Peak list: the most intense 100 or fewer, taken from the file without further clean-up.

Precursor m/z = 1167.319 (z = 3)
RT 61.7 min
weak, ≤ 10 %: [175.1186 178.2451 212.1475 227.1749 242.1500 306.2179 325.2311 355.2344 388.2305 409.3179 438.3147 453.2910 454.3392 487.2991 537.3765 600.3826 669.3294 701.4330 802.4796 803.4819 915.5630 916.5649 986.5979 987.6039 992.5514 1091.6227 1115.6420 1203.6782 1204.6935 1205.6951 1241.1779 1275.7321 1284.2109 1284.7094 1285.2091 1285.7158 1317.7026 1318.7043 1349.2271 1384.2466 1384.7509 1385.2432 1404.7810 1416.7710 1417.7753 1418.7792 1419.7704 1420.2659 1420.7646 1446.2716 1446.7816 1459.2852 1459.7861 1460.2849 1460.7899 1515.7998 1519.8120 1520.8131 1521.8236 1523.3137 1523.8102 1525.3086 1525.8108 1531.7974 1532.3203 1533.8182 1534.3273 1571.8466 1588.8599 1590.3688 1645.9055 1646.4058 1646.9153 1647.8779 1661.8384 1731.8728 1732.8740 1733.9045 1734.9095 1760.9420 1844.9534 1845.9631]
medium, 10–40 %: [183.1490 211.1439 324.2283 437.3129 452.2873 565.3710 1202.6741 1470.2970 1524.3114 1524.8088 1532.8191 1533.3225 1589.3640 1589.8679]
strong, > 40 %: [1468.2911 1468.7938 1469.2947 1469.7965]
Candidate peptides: {"LPILQPAAESGRPLLVIAEDVDSEALTTLVVNR": "99%"}
Theoretical neutral mass: 3498.9297 Da
Share of listed intensity explained: 87%
Backbone bonds with an ion: 22 of 32
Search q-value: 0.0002
Specificity: one end was not made by the enzyme
Residues the ladder does not order: L1-P2, A8-E9, S10-V16, A18-E19, V31-N32
Annotation: 175.12 = y1+ | 183.15 = a2+ | 211.14 = b2+ | 212.15 = b2+ isotope | 227.17 = int. IL | 242.15 = int. LQ | 306.22 = b3-H2O+ | 324.23 = b3+ | 325.23 = b3+ isotope | 355.23 = int. ILQ | 388.23 = y3+ | 409.32 = a4+ | 437.31 = b4+ | 438.31 = b4+ isotope | 452.29 = int. PILQ | 453.29 = int. PILQ isotope | 487.30 = y4+ | 537.38 = a5+ | 565.37 = b5+ | 600.38 = y5+ | 701.43 = y6+ | 802.48 = y7+ | 803.48 = y7+ isotope | 915.56 = y8+ | 916.56 = y8+ isotope | 986.60 = y9+ | 987.60 = y9+ isotope | 1115.64 = y10+ | 1202.67 = y11+ | 1203.68 = y11+ isotope | 1284.21 = y24++ | 1284.71 = y24++ isotope | 1285.21 = y24++ 2nd isotope | 1285.72 = y24++ 3rd isotope | 1317.70 = y12+ | 1318.70 = y12+ isotope | 1384.25 = y26++ | 1384.75 = y26++ isotope | 1385.24 = y26++ 2nd isotope | 1416.77 = y13+ | 1417.78 = y13+ isotope | 1418.78 = y13+ 2nd isotope | 1419.77 = y27++ | 1420.27 = y27++ isotope | 1420.76 = y27++ 2nd isotope | 1459.29 = y28-H2O++ | 1459.79 = y28-NH3++ | 1460.28 = y28-NH3++ isotope | 1460.79 = y28-NH3++ 2nd isotope | 1468.29 = y28++ | 1468.79 = y28++ isotope | 1469.29 = y28++ 2nd isotope | 1469.80 = y28++ 3rd isotope | 1523.31 = y29-H2O++ | 1523.81 = y29-NH3++ | 1524.31 = y29-NH3++ isotope | 1524.81 = y29-NH3++ 2nd isotope | 1525.31 = y29-NH3++ 3rd isotope | 1531.80 = y14+ | 1532.32 = y29++ | 1532.82 = y29++ isotope | 1533.32 = y29++ 2nd isotope | 1533.82 = y29++ 3rd isotope | 1588.86 = y30++ | 1589.36 = y30++ isotope | 1589.87 = y30++ 2nd isotope | 1590.37 = y30++ 3rd isotope | 1731.87 = y16+ | 1732.87 = y16+ isotope | 1844.95 = y17+ | 1845.96 = y17+ isotope

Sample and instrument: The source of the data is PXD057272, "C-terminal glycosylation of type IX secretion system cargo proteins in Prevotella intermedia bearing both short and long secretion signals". The sample analysed here came from Prevotella intermedia ATCC 25611 = DSM 20706. The sample: strain: ATCC 25611; medium: brain-heart infusion and tryptic soy broth with hemin, vitamin K and cysteine; time: 24 h growth. The enzyme used for digestion was trypsin. Instrument | Orbitrap Fusion Lumos.